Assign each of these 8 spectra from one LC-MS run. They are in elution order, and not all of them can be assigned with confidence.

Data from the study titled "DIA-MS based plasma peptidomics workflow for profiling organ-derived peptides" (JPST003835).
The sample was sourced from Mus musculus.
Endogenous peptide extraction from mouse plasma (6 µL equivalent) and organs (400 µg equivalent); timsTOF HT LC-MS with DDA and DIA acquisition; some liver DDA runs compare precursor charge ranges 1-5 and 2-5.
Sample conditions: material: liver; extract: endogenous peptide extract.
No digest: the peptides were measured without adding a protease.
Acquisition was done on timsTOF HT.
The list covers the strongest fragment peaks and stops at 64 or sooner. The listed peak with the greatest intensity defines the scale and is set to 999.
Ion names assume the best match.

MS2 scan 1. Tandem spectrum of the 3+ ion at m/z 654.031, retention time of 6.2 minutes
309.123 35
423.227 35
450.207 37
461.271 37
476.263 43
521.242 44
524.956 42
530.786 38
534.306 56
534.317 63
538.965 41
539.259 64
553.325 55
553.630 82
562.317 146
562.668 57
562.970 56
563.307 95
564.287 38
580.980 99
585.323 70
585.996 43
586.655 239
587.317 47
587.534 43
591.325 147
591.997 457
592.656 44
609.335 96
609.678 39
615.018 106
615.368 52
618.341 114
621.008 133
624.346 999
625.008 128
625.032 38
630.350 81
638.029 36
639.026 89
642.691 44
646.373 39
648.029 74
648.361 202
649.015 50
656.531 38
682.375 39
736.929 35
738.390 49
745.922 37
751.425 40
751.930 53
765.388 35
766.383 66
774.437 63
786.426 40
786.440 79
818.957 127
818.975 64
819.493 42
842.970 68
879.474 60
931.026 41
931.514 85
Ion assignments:
m/z 818.957: y17^2
m/z 591.997: y18^3 +H
m/z 621.008: y19^3 +S
m/z 539.259: b6
m/z 766.383: b8 +QV
m/z 786.440: b16^2
m/z 879.474: b18^2 +DA
m/z 450.207: b5-H2O
m/z 521.242: b6-H2O
m/z 564.287: b12-H2O^2
m/z 738.390: a8
m/z 648.029: p-H2O^3
m/z 648.361: p-NH3^3
Proposed sequence: VSHGSAQVKGHGKKVADALA
Confidence: highly likely, 90%
Formula: C84H142N28O26
Residues the ladder does not order: G4-A6, Q7-V8, K9-A16, D17-A18, L19-A20

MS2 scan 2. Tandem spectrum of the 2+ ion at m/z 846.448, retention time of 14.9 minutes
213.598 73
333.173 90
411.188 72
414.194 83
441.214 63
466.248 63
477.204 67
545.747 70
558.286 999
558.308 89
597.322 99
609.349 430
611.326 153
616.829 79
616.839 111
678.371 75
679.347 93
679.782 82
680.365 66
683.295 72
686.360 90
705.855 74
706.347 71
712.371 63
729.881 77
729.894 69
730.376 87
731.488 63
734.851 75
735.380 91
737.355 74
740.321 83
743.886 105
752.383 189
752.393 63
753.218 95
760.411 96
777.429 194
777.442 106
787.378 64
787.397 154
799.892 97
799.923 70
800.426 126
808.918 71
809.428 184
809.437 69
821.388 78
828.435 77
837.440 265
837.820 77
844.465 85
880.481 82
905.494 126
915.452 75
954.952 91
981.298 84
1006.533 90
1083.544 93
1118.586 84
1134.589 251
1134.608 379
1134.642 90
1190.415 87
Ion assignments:
m/z 333.173: y4
m/z 558.286: y6 +PQ
m/z 686.360: y8 +GA
m/z 787.397: y9 +T
m/z 915.452: y10 +Q
m/z 1083.544: y12 +PA
m/z 609.349: b6
m/z 777.442: b8 +PA
m/z 905.494: b9 +Q
m/z 1006.533: b10 +T
m/z 1134.608: b12 +GA
m/z 680.365: b14^2 +PQ
m/z 752.383: b16^2 +GS
m/z 808.918: b17^2 +L
m/z 611.326: y7-H2O
m/z 760.411: b8-NH3
m/z 743.886: b16-NH3^2
m/z 799.923: b17-H2O^2
m/z 800.426: b17-NH3^2
m/z 837.440: p-H2O^2
Proposed sequence: RVAGPQPAQTGAPQGSLG
Confidence: highly likely, 90%
Formula: C71H118N24O24
Residues the ladder does not order: R1-Q6, P7-A8, G11-A12, P13-Q14, G15-S16

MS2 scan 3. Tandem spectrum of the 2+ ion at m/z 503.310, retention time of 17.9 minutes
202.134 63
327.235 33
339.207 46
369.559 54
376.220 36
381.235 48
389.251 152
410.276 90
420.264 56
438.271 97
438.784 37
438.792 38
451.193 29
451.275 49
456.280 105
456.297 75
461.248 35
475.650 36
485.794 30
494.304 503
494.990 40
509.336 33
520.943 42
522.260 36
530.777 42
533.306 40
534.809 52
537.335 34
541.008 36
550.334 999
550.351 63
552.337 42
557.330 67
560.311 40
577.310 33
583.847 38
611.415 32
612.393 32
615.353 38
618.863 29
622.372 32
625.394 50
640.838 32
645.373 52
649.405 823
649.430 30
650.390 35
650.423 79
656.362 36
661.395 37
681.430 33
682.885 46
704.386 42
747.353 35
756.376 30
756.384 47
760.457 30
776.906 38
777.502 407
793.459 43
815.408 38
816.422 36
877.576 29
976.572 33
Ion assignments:
m/z 451.275: y3 +YLR
m/z 550.334: y4 +V
m/z 649.405: y5 +V
m/z 777.502: y6 +K
m/z 389.251: y6^2
m/z 438.784: y7^2 +V
m/z 456.280: b4
m/z 533.306: y4-NH3
m/z 760.457: y6-NH3
m/z 339.207: b3-H2O
m/z 438.271: b4-H2O
m/z 537.335: b5-H2O
m/z 494.304: p-H2O^2
m/z 376.220: int. VYL
Proposed sequence: EVKVVYLR
Confidence: almost certain, 99%
Formula: C47H80N12O12
Residues the ladder does not order: Y6-R8

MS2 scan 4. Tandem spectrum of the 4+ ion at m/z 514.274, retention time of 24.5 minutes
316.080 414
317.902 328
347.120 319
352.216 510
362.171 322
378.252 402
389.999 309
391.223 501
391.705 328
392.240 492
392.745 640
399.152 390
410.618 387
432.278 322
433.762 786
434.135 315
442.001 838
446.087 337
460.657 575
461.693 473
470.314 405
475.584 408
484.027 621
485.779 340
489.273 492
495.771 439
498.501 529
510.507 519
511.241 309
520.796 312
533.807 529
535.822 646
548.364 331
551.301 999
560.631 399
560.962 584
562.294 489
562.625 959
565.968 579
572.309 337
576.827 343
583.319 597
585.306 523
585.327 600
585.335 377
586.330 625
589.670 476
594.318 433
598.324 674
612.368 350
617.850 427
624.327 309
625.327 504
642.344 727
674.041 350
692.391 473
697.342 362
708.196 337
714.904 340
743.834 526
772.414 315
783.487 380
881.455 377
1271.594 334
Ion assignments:
m/z 1271.594: y10
m/z 470.314: b4
m/z 783.487: b7 +EAL
m/z 392.240: b7^2
m/z 585.327: b10^2 +EWA
m/z 714.904: b12^2 +MK
m/z 560.631: b14^3 +NH
m/z 598.324: b15^3 +L
m/z 642.344: b11-NH3^2
m/z 560.962: b14^3 isotope
Proposed sequence: GRKKEALEWAMKNHLWG
Confidence: highly likely, 90%
Formula: C93H144N28O23S
Residues the ladder does not order: G1-K4, E5-L7, E8-A10, M11-K12, N13-H14, W16-G17

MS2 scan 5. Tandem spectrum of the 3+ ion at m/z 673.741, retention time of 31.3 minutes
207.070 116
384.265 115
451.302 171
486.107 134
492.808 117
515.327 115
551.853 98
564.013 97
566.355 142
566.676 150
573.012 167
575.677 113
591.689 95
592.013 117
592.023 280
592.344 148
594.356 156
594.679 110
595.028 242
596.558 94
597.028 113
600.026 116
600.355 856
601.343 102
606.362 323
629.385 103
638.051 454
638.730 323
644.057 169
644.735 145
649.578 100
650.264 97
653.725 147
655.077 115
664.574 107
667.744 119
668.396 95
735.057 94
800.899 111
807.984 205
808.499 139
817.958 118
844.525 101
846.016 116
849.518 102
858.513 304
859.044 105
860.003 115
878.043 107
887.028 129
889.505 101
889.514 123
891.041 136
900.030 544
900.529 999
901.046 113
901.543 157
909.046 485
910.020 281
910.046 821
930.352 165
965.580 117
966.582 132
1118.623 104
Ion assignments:
m/z 889.514: y9
m/z 1118.623: y12 +GAT
m/z 910.046: y18^2
m/z 451.302: b8^2
m/z 515.327: b10^2 +GA
m/z 594.356: b12^2 +TG
m/z 807.984: b16^2
m/z 858.513: b17^2 +T
m/z 909.046: b18^2 +T
m/z 965.580: b19^2 +L
m/z 901.046: y18-H2O^2
m/z 901.543: y18-NH3^2
m/z 849.518: b17-H2O^2
m/z 900.030: b18-H2O^2
m/z 900.529: b18-NH3^2
m/z 667.744: p-H2O^3
Proposed sequence: TVKKIAIFGATGRTGLTTLA
Confidence: highly likely, 90%
Formula: C91H159N25O26
Residues the ladder does not order: T1-V2, K3-F8, G9-A10, R13-L16

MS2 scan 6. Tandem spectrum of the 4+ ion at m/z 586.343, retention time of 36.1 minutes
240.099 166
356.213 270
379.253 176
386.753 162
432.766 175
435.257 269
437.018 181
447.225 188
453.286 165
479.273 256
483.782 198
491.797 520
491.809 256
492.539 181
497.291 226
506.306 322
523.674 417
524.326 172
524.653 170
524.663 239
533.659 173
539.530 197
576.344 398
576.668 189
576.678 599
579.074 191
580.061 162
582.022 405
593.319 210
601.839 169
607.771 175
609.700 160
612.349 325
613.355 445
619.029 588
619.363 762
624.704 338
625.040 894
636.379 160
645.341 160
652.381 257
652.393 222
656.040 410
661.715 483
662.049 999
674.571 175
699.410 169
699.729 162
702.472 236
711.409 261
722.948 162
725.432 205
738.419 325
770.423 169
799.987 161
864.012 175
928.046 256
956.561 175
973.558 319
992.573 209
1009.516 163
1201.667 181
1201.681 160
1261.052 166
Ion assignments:
m/z 612.349: b5
m/z 711.409: b6 +V
m/z 356.213: b6^2
m/z 799.987: b13^2
m/z 533.659: b13^3
m/z 864.012: b14^2 +Q
m/z 576.344: b14^3
m/z 928.046: b15^2 +Q
m/z 619.029: b15^3
m/z 661.715: b16^3 +Q
m/z 699.410: b17^3 +L
m/z 992.573: b8-H2O
m/z 576.678: b14^3 isotope
m/z 619.363: b15^3 isotope
m/z 662.049: b16^3 isotope
Proposed sequence: ERPTKVWLPKLHLQQQLDL
Confidence: highly likely, 90%
Formula: C108H176N30O28
Residues the ladder does not order: E1-K5, W7-L13, D18-L19

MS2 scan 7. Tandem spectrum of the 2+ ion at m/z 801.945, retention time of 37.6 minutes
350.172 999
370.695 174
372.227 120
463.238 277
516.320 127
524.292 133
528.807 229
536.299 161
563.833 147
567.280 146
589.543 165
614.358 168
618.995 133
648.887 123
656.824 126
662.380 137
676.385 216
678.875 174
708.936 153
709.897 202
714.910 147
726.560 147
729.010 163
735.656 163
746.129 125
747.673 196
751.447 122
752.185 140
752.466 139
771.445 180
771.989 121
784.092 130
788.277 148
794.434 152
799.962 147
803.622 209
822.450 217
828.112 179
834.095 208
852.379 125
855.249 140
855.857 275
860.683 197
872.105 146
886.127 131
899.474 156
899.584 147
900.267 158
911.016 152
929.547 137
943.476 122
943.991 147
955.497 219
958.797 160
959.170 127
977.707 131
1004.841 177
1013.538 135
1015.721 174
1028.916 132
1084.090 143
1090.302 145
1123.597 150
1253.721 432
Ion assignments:
m/z 350.172: y3 +PFS
m/z 899.474: b8
m/z 1253.721: b12
Proposed sequence: [+42.0106]-SSKPKSLEIIGAPFS
Confidence: about even, 60%
Close rivals: other - about even, 40%

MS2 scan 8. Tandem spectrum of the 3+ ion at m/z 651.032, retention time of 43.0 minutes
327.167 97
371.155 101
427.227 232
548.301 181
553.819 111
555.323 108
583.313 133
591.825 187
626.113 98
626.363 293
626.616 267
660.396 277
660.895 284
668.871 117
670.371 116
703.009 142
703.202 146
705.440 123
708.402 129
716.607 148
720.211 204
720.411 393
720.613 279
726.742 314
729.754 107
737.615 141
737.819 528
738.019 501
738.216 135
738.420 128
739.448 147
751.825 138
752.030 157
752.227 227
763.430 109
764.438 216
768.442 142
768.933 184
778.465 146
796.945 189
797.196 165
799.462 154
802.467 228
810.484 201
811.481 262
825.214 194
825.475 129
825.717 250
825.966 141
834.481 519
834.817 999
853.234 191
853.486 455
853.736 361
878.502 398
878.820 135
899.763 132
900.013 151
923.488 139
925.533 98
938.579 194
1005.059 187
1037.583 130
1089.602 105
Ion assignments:
m/z 427.227: y4
m/z 555.323: y5 +K
m/z 739.448: y7 +AI
m/z 810.484: y8 +A
m/z 938.579: y9 +K
m/z 660.396: y13^2
m/z 768.442: y15^2 +SE
m/z 925.533: y17^2 +WK
m/z 660.895: y13^2 isotope
Proposed sequence: TWKSEPGQVKAAIKHALS
Confidence: highly likely, 90%
Formula: C88H143N25O25
Residues the ladder does not order: W2-K3, S4-E5, P6-V9, A12-I13, H15-S18